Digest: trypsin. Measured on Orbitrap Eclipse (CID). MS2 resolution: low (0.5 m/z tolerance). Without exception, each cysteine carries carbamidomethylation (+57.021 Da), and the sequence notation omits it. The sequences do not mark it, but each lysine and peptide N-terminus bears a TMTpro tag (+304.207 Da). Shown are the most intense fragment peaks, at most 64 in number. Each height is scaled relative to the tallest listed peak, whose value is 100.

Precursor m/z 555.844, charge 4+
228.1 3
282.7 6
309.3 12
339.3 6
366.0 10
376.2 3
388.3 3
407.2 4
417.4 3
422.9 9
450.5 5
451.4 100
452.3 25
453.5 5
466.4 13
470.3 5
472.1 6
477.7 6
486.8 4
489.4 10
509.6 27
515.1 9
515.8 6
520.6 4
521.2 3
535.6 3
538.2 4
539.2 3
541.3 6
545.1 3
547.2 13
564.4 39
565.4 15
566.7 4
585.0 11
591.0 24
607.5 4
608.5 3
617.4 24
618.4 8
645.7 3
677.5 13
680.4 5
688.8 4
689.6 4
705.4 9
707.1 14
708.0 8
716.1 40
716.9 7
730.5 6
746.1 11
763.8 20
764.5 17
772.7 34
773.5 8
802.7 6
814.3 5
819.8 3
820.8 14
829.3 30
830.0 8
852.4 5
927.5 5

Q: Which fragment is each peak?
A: y2 2+ = 282.7; b3 2+ = 309.3; y3 2+ = 339.3; b4 2+ = 366.0; b1 = 376.2; y1 = 451.4; y1 isotope = 452.3; b6 2+ = 466.4; b2 = 489.4; y7 2+ = 545.1; y2 = 564.4; y2 isotope = 565.4; b3 = 617.4; b3 isotope = 618.4; y3 = 677.5; b11-H2O 2+ = 707.1; b11 2+ = 716.1; b4 = 730.5; y11 2+ = 746.1; b12 2+ = 772.7; b13 2+ = 829.3

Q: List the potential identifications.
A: AIQLNSNSVQALLLK
Confidence: 99%

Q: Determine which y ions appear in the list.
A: y1, y2, y3, y7 and y11.

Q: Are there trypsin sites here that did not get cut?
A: None.

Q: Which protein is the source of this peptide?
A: Anaphase-promoting complex subunit 7 (ANAPC7, Q9UJX3), residues 331 to 345.

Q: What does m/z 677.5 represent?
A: You are looking at y3 at m/z 677.5, which corresponds to the last 3 residues (LLK), charge 1+.